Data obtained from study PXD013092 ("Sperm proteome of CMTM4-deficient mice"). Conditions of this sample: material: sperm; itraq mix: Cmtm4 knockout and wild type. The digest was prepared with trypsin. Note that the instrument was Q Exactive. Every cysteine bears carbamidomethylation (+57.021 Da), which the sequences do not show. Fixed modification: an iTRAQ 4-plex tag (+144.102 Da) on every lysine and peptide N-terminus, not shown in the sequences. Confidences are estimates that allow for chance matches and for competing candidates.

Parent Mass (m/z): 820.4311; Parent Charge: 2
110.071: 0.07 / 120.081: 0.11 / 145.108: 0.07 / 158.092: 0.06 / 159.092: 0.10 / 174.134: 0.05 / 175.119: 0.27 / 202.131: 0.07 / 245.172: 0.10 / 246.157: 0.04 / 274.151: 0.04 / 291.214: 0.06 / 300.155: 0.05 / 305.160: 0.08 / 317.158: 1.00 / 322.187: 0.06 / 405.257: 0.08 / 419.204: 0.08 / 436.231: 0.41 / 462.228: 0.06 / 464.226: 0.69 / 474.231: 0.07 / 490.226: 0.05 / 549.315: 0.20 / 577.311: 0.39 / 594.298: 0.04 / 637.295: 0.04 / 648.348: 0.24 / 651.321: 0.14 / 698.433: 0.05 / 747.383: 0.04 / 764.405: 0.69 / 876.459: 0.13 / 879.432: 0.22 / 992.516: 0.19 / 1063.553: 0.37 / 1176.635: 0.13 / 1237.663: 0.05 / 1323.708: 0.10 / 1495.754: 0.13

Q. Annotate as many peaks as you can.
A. 175.119 (y1), 322.187 (y2), 436.231 (y3), 594.298 (y5), 651.321 (y6), 764.405 (y7), 879.432 (y8), 992.516 (y9), 1063.553 (y10), 1176.635 (y11), 1323.708 (y12), 202.131 (b1), 317.158 (b2), 464.226 (b3), 577.311 (b4), 648.348 (b5), 876.459 (b7), 158.092 (y1-NH3), 305.160 (y2-NH3), 419.204 (y3-NH3), 747.383 (y7-NH3), 174.134 (a1), 549.315 (a4), 300.155 (int. ALD), 120.081 (immonium F), 145.108 (intact tag)

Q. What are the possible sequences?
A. GDFLALDLGGTNFR, 0.99

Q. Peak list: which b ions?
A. b1, b2, b3, b4, b5 and b7.

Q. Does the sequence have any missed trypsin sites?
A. Missed sites: 0.